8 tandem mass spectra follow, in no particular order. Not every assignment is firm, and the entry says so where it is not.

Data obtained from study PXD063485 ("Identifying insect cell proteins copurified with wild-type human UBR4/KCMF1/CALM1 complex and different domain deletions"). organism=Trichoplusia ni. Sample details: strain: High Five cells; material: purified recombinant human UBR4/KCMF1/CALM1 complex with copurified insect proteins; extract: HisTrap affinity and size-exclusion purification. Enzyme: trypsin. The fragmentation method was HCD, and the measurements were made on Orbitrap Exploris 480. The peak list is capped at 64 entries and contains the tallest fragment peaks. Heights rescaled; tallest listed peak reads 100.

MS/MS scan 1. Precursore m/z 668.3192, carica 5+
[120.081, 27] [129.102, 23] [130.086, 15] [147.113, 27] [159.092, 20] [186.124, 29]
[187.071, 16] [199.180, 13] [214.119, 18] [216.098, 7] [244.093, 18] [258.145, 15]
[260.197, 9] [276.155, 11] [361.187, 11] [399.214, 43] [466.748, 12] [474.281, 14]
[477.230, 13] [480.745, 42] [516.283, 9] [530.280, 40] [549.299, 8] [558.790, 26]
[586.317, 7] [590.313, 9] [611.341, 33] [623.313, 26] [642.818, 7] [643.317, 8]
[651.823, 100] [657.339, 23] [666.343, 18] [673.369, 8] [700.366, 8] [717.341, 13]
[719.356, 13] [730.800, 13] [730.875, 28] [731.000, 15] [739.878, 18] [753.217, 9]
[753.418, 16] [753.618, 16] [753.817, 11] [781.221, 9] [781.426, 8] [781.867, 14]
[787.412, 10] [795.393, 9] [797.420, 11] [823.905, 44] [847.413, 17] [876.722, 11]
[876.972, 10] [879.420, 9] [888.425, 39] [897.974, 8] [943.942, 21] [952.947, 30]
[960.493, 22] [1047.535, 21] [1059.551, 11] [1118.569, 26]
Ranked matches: no reliable match
Precursor neutral mass: 3336.560 Da

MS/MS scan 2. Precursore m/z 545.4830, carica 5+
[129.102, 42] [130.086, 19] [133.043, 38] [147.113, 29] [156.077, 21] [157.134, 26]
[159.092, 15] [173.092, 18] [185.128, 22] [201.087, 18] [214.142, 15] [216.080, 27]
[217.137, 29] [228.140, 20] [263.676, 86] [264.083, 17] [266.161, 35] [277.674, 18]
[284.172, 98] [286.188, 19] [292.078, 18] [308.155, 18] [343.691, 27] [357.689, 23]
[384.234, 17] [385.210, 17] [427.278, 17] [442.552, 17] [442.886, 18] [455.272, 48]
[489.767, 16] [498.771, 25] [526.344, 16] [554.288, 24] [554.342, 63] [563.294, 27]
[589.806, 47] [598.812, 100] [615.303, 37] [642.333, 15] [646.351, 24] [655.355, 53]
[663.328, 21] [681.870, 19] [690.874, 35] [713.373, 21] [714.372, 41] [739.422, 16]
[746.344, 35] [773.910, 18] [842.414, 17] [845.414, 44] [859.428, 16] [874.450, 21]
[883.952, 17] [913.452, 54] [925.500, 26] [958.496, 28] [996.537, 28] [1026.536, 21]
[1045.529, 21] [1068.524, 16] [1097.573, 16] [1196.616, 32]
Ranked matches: {"VQRAVC[+57.0215]MLSNTT[-18.0106]AIAEAWARLDHK": "possible, 40%", "VQRAVC[+57.0215]MLSNT[-18.0106]TAIAEAWARLDHK": "possible, 40%"}
Precursor neutral mass: 2722.379 Da
Annotation (top candidate): y1-H2O = 129.102; y1-NH3 = 130.086; C(cam) immonium = 133.043; y1 = 147.113; internal AI-CO = 157.134; W immonium = 159.092; internal AE-CO = 173.092; internal AI = 185.128; internal AE = 201.087; b4(2+) = 228.140; internal C[+57.0215]M-CO = 264.083; y2-H2O = 266.161; b5(2+) = 277.674; y2 = 284.172; internal C[+57.0215]M = 292.078; b6(2+) = 357.689; b3 = 384.234; internal AIAE = 385.210; a4 = 427.278; b4 = 455.272; y8-H2O(2+) = 489.767; y8(2+) = 498.771; a5 = 526.344; y9-H2O(2+) = 554.288; b5 = 554.342; y9(2+) = 563.294; y10-H2O(2+) = 589.806; y10(2+) = 598.812; y11-H2O(2+) = 646.351; y11(2+) = 655.355; b12-H2O(2+) = 663.328; y12-H2O(2+) = 681.870; y12(2+) = 690.874; b6 = 714.372; y6 = 739.422; y14-H2O(2+) = 773.910; b7 = 845.414; y16-H2O(2+) = 874.450; y7 = 925.500; b8 = 958.496; y8 = 996.537; b9 = 1045.529; y10 = 1196.616

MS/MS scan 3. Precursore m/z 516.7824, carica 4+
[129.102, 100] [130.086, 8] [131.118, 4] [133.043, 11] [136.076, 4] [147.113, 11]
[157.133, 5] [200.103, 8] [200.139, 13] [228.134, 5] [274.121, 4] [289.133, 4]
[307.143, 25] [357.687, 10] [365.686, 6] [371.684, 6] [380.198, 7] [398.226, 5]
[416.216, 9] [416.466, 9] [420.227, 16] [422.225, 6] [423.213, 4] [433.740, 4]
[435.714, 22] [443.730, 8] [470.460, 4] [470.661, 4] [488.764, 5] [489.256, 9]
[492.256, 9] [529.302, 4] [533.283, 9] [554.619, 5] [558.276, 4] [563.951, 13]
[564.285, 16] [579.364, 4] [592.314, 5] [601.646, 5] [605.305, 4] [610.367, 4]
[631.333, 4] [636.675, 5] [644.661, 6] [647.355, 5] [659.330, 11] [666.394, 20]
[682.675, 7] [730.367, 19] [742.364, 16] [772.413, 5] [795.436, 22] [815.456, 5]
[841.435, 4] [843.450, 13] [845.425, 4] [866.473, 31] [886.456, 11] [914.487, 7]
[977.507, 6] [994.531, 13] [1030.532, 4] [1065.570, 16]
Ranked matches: {"[+57.0215]-VATRGLC[+57.0215]AIAQAESLRYK": "probable, 85%"}
Modified residues: carbamidomethylation on the N-terminus and carbamidomethylation on C7
Intensity explained: 50%
Precursor neutral mass: 2063.100 Da
Annotation: a1 = 129.102; y1-NH3 = 130.086; C(cam) immonium = 133.043; Y immonium = 136.076; y1 = 147.113; internal AQ = 200.103; a2 = 200.139; b2 = 228.134; internal LC[+57.0215] = 274.121; y7(2+) = 433.740; b8(2+) = 443.730; y8-H2O(2+) = 488.764; y8-NH3(2+) = 489.256; y9(2+) = 533.283; y4 = 579.364; y17(3+) = 636.675; y5 = 666.394; y6 = 795.436; y7 = 866.473; b8 = 886.456; y8-NH3 = 977.507; y8 = 994.531; y9 = 1065.570

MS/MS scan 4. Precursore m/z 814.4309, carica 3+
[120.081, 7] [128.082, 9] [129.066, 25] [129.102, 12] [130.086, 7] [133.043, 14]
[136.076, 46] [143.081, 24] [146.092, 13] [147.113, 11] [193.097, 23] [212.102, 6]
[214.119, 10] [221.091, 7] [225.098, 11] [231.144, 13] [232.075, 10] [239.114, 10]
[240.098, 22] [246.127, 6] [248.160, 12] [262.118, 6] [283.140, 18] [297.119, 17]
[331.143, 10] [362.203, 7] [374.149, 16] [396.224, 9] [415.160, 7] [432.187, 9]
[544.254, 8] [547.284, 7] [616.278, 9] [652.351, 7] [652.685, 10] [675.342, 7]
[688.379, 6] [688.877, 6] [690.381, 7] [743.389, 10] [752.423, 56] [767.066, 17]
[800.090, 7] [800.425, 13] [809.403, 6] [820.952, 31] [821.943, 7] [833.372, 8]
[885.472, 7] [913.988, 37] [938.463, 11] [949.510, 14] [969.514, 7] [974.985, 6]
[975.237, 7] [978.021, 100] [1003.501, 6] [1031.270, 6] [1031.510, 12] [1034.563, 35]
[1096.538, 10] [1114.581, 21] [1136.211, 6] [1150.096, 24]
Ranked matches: {"[+43.0058]-VAC[+57.0215]IGAWHPSRVSFTVARAGQK": "unlikely, 35%"}
Precursor neutral mass: 2440.271 Da
Annotation: F immonium = 120.081; internal GA = 129.066; y1-H2O = 129.102; y1-NH3 = 130.086; C(cam) immonium = 133.043; b1 = 143.081; y1 = 147.113; b2 = 214.119; internal AC[+57.0215] = 232.075; internal C[+57.0215]IG = 331.143; b3 = 374.149; b5 = 544.254; y20(3+) = 743.389; y14(2+) = 752.423; y21(3+) = 767.066; y15(2+) = 820.952; y16(2+) = 913.988; y17(2+) = 949.510; y18-NH3(2+) = 969.514; y18(2+) = 978.021; y19(2+) = 1034.563; y20(2+) = 1114.581; y21(2+) = 1150.096

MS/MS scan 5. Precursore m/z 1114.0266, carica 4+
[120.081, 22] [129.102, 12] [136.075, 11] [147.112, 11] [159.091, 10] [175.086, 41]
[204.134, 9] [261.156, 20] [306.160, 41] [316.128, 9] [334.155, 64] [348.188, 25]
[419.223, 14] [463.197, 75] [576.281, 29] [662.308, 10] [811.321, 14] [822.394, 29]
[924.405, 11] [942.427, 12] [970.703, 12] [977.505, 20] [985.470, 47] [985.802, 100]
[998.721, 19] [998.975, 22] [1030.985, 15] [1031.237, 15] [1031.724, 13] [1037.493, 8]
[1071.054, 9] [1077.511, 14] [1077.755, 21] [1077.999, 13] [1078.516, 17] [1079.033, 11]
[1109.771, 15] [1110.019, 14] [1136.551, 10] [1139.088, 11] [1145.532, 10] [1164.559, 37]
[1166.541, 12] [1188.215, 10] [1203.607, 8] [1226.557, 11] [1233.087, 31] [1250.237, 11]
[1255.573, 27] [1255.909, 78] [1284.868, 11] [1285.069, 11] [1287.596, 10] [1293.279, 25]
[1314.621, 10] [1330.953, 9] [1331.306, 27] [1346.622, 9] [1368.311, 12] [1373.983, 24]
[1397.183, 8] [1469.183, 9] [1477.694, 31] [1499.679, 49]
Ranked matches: {"FWEIISDEH[+57.0215]GIDPTGAYHGDSDLQLERINVYYNEASGGK": "unlikely, 25%", "FWEIISDE[+57.0215]HGIDPTGAYHGDSDLQLERINVYYNEASGGK": "unlikely, 5%"}
Precursor neutral mass: 4452.077 Da
Annotation (top candidate): F immonium = 120.081; y1-H2O = 129.102; Y immonium = 136.075; y1 = 147.112; W immonium = 159.091; y2 = 204.134; y3 = 261.156; a2 = 306.160; internal WE = 316.128; b2 = 334.155; y4 = 348.188; y5 = 419.223; b3 = 463.197; b4 = 576.281; y7 = 662.308; y22(3+) = 822.394; y17(2+) = 977.505; y27(3+) = 985.470; y27(3+) M+1 = 985.802; precursor-NH3(4+) = 1109.771; precursor-NH3(4+) M+1 = 1110.019; y21(2+) = 1164.559; y32(3+) = 1188.215; y33(3+) = 1226.557; y22(2+) = 1233.087; y34(3+) = 1255.573; y34(3+) M+1 = 1255.909; y35(3+) = 1293.279; y12 = 1314.621; y36(3+) = 1330.953; y37(3+) = 1373.983; y27-NH3(2+) = 1469.183; y27(2+) = 1477.694; b12 = 1499.679

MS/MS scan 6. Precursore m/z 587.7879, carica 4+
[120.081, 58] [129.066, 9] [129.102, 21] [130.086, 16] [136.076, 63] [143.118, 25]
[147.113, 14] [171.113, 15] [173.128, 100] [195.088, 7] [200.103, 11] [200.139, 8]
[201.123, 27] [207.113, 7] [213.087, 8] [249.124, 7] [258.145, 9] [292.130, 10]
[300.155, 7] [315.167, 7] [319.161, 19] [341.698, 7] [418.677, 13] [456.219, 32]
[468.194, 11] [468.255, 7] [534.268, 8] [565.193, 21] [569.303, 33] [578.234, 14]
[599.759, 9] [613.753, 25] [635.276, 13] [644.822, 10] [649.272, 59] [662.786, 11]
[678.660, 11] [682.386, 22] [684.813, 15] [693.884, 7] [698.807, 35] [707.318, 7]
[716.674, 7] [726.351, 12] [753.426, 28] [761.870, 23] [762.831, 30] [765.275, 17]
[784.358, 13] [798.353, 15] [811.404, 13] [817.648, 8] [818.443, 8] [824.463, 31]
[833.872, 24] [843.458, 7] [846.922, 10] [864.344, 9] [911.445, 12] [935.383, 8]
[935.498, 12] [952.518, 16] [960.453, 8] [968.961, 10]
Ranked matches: no reliable match
Precursor neutral mass: 2347.122 Da

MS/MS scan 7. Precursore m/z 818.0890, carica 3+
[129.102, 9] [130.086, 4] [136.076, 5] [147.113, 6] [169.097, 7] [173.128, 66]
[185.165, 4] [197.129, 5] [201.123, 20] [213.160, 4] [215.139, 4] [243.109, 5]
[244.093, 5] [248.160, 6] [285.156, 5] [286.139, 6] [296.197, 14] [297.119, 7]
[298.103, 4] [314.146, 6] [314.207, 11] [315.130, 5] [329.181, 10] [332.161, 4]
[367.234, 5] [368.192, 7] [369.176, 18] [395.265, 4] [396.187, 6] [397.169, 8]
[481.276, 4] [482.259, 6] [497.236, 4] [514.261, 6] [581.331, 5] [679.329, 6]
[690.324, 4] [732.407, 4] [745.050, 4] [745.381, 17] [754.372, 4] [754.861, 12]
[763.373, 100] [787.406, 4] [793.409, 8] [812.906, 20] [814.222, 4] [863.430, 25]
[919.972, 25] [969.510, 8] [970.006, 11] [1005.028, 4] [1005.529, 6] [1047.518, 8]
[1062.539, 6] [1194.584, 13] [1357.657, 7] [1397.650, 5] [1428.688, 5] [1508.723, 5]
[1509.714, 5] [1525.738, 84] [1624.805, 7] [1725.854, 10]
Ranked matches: {"TVQN[+0.9840]AVITVPAYFNDSQRQATK": "likely, 65%", "TVQNAVITVPAYFNDSQRQATK picked at isotope +1": "unlikely, 25%"}
Precursor neutral mass: 2451.245 Da
Annotation (top candidate): y1-H2O = 129.102; y1-NH3 = 130.086; Y immonium = 136.076; y1 = 147.113; internal PA = 169.097; a2 = 173.128; internal VI-CO = 185.165; internal VP = 197.129; b2 = 201.123; internal VI = 213.160; internal IT = 215.139; internal QN[+0.9840] = 244.093; y2 = 248.160; internal N[+0.9840]AV = 286.139; internal VIT-H2O = 296.197; internal VIT = 314.207; internal QN[+0.9840]A = 315.130; b3 = 329.181; internal PAY = 332.161; b5-H2O = 497.236; y11(2+) = 679.329; y13-H2O(2+) = 754.372; y13-NH3(2+) = 754.861; y13(2+) = 763.373; y14(2+) = 812.906; y15(2+) = 863.430; y16(2+) = 919.972; y17(2+) = 969.510; y17(2+) M+1 = 970.006; y18(2+) = 1005.028; y18(2+) M+1 = 1005.529; y9 = 1047.518; y19(2+) = 1062.539; y10 = 1194.584; y11 = 1357.657; y12 = 1428.688; y13-NH3 = 1508.723; y13-NH3 M+1 = 1509.714; y13 = 1525.738; y14 = 1624.805; y15 = 1725.854

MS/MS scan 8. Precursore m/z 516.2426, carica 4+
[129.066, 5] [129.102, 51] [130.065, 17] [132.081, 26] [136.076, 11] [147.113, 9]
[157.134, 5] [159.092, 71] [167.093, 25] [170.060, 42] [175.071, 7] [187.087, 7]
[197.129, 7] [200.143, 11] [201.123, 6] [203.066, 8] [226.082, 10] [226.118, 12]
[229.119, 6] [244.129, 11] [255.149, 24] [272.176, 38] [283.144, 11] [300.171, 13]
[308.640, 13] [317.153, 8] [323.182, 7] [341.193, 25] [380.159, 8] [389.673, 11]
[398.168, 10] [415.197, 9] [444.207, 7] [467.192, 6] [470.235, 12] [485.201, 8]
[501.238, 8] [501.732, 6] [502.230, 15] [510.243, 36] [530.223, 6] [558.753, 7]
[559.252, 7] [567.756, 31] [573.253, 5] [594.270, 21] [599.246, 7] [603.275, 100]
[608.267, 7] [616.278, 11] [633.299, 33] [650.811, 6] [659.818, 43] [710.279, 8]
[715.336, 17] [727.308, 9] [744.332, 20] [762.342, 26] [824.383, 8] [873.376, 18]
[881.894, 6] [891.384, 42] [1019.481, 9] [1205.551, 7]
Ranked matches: {"WLDSNQLADKEEYEH[+57.0215]K": "likely, 75%"}
Precursor neutral mass: 2060.941 Da
Annotation: y1-H2O = 129.102; Y immonium = 136.076; y1 = 147.113; W immonium = 159.092; internal DS-CO = 175.071; internal LD-CO = 201.123; internal DS = 203.066; internal LD = 229.119; internal DK = 244.129; a2 = 272.176; b2 = 300.171; y4-NH3(2+) = 308.640; y4(2+) = 317.153; y2-H2O = 323.182; y2 = 341.193; b3 = 415.197; internal ADKE = 444.207; y3 = 470.235; y7-H2O(2+) = 501.238; y7-NH3(2+) = 501.732; b4 = 502.230; y7(2+) = 510.243; y8-H2O(2+) = 558.753; y8-H2O(2+) M+1 = 559.252; y8(2+) = 567.756; y9-H2O(2+) = 594.270; b5-NH3 = 599.246; y9(2+) = 603.275; b5 = 616.278; y4 = 633.299; b11(2+) = 650.811; y10(2+) = 659.818; b12(2+) = 715.336; b6-NH3 = 727.308; b6 = 744.332; y5 = 762.342; y13(2+) = 824.383; y6-H2O = 873.376; y14(2+) = 881.894; y6 = 891.384; y7 = 1019.481; y9 = 1205.551